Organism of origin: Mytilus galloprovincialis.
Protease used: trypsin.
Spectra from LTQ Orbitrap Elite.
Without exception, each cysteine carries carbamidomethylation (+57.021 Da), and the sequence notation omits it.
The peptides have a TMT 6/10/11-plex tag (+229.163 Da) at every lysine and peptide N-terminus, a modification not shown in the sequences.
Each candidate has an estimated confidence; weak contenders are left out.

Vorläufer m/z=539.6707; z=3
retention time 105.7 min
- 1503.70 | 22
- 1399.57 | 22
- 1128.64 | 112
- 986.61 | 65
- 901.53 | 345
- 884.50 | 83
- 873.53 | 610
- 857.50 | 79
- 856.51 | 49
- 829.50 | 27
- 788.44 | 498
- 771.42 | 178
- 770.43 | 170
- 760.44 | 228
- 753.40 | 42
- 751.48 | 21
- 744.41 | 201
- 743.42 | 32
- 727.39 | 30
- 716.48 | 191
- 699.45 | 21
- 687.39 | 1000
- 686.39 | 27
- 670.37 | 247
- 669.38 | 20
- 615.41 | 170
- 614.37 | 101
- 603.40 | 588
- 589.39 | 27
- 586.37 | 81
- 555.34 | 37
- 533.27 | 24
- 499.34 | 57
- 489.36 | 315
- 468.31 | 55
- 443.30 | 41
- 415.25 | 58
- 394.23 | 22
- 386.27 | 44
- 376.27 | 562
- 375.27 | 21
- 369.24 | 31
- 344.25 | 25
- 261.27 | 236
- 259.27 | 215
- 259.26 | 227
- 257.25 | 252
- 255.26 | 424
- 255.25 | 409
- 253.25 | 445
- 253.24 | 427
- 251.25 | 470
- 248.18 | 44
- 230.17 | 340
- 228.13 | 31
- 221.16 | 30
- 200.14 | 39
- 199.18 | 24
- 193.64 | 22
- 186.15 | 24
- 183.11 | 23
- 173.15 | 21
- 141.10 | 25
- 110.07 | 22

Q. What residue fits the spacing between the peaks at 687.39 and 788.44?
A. It works out to 101.05, which fits threonine (T) (residue mass 101.05).

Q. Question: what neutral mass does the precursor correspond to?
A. Neutral mass = 3 × (m/z − 1.00728) = 1615.990 Da.

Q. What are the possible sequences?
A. RVSDTLINLK [99%]

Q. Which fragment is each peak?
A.
m/z 376.27: y1 +K
m/z 489.36: y2 +L
m/z 603.40: y3 +N
m/z 716.48: y4 +I
m/z 386.27: b1 +R
m/z 193.64: b1^2+
m/z 687.39: b4 +VSD
m/z 788.44: b5 +T
m/z 901.53: b6 +L
m/z 586.37: y3-NH3
m/z 699.45: y4-NH3
m/z 468.31: b2-NH3
m/z 555.34: b3-NH3
m/z 669.38: b4-H2O
m/z 670.37: b4-NH3
m/z 770.43: b5-H2O
m/z 771.42: b5-NH3
m/z 884.50: b6-NH3
m/z 760.44: a5
m/z 873.53: a6
m/z 200.14: int IN-CO
m/z 228.13: int IN
m/z 230.17: intact tag

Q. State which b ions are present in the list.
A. b1, b4, b5 and b6.